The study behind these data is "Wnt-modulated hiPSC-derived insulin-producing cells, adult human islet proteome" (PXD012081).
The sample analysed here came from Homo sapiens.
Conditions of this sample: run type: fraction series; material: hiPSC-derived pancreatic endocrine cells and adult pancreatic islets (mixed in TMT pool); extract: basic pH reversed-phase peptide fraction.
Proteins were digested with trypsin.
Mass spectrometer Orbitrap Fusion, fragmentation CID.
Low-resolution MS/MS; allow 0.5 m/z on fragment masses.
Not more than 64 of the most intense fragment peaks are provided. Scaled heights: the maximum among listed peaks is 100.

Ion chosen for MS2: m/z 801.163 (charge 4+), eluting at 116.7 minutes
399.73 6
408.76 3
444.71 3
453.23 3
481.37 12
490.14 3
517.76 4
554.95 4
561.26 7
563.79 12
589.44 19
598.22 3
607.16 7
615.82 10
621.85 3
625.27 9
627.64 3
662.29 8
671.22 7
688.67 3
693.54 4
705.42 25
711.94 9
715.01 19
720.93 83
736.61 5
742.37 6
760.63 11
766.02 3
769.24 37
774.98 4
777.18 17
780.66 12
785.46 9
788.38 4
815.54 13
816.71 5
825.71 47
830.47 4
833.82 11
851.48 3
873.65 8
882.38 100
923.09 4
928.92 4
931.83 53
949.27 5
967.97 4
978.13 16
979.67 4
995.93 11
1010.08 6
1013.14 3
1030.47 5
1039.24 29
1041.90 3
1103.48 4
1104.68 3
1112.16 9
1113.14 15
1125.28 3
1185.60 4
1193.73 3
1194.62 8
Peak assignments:
ion	m/z
y8 2+	589.44
y11 2+	769.24
y12 2+	825.71
y13 2+	882.38
y14 2+	931.83
y15 2+	995.93
y16 2+	1039.24
b6	815.54
b12 2+	777.18
b13 2+	833.82
b16 2+	1013.14
b6 isotope	816.71
Ranked matches: {"(tmt)-TLGNVTYM(ox)SQVLIQC(cam)AGSEEK(tmt)NER": "99%"}
Elemental formula: C129[13C]8H227N35[15N]2O46S2
Intensity explained: 45%
Cleavages seen: 8 of 23
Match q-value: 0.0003
Source protein: Rho guanine nucleotide exchange factor 7 (ARHGEF7, Q14155)